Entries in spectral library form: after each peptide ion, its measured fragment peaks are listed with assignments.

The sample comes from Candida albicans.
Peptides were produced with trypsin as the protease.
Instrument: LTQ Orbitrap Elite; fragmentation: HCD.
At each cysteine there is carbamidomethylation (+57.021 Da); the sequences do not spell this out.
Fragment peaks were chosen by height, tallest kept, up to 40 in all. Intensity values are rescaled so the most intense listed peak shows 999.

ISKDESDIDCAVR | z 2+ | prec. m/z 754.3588
101.071[66]
110.072[170]
120.082[147]
129.103[999]
130.087[136]
136.076[167]
147.114[260]
173.129[81] (a2)
175.120[208] (y1)
201.123[66] (b2)
216.135[329]
217.083[85]
244.167[152]
294.183[94]
310.178[254]
316.128[68]
341.221[124]
439.222[143]
444.248[123] (b4)
445.196[119] (internal ESDI)
505.257[204] (y4)
538.287[104]
607.315[107]
620.286[99] (y5)
654.304[258] (y11^2)
697.819[211] (y12^2)
733.368[189] (y6)
736.336[99]
737.315[75]
745.364[80]
746.354[67]
756.423[277]
763.417[89]
829.430[91]
834.452[105]
848.400[104] (y7)
900.458[157]
935.427[269] (y8)
1064.473[215] (y9)
1179.502[447] (y10)
Reliability: 99%